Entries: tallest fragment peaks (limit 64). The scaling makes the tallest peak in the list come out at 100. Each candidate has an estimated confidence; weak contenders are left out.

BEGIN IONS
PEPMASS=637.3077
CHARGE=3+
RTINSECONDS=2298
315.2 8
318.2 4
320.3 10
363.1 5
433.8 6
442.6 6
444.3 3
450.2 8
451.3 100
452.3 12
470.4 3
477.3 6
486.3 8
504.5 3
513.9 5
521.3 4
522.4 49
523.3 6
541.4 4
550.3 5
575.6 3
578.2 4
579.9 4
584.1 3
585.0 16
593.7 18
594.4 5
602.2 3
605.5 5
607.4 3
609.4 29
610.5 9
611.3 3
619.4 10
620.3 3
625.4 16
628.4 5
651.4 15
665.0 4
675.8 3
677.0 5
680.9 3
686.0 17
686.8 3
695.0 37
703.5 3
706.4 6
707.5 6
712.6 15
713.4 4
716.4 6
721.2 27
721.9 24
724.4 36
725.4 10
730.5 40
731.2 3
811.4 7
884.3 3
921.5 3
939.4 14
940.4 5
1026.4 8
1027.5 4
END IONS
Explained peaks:
451.3 y1
522.4 y2
609.4 y3
884.3 y5
550.3 y7²⁺
811.4 b7
939.4 b8
470.4 b8²⁺
1026.4 b9
513.9 b9²⁺
651.4 b11²⁺
695.0 b12²⁺
921.5 b8-H2O
686.0 b12-H2O²⁺
585.0 y8-H2O²⁺ or b10-H2O²⁺
593.7 y8²⁺ or b10²⁺
721.2 b13-H2O²⁺ or y10-H2O²⁺
724.4 y4 or b6
730.5 y10²⁺ or b13²⁺
452.3 y1 iso1
523.3 y2 iso1
610.5 y3 iso1
940.4 b8 iso1
1027.5 b9 iso1
Candidates, best first: {"LAHEC(+57.02)LSQSC(+57.02)DSAK(+304.21)": "99%"}
Calculated monoisotopic mass: 1908.8994 Da
Precursor mass error: +1.0 ppm
Intensity explained: 66%
Stretches of unproven order: L1-S7, C10-D11

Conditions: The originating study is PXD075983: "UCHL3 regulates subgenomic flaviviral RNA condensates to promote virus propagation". The sample material stems from Homo sapiens. Digestion enzyme: trypsin. Instrument and fragmentation method: Q Exactive HF, CID. Fragments were measured at unit resolution, so match them within 0.5 m/z.